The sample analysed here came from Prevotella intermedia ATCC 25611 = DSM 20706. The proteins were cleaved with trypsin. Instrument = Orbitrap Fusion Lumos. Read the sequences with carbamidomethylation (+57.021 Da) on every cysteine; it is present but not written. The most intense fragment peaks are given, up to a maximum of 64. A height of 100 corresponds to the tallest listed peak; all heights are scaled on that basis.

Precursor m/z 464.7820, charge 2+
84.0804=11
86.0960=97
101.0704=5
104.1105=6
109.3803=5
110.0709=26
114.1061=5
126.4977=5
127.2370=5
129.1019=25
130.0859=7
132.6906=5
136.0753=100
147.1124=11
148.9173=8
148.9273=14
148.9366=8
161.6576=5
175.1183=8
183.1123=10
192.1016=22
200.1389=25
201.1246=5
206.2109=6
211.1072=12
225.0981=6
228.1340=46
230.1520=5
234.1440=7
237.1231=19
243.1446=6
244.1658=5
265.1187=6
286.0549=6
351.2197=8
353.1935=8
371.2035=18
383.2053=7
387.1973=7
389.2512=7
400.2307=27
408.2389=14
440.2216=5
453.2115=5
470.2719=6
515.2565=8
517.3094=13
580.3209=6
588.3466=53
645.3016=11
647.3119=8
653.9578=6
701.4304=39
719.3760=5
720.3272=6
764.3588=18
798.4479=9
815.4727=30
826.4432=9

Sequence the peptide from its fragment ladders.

Neutral mass 927.549 Da (precursor m/z 464.7820, 2+).

y series read C-terminus first; origin at water plus a proton (19.018):
y1 147.1124: +128.0946 = K
y3 389.2512: +242.1388 = a gap that may be E + L/I, or K + N (this step gives no order)
y4 517.3094: +128.0582 = Q
y5 588.3466: +71.0372 = A
y6 701.4304: +113.0838 = L/I
y7 815.4727: +114.0423 = N
Beyond the last y ion, up to the whole peptide (MH+): 113.08 = L/I

These singly charged ions give only part of the sequence: LNLAQ[gap 242.1388]K. Leu and Ile weigh the same, so both are written L.

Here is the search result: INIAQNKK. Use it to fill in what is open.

NK weighs 242.138, for the gap of 242.1388.
Whole peptide: calculated 927.550 Da, measured 927.549.

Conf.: 0.99
Labelled peaks:
84.0804	immonium K-NH3
86.0960	immonium L/I
101.0704	immonium Q
129.1019	y1-H2O
130.0859	y1-NH3
147.1124	y1
200.1389	a2
211.1072	b2-NH3
228.1340	b2
243.1446	NK internal
351.2197	y6++
371.2035	QNK internal
389.2512	y3
408.2389	y7++
517.3094	y4
588.3466	y5
701.4304	y6
798.4479	y7-NH3
815.4727	y7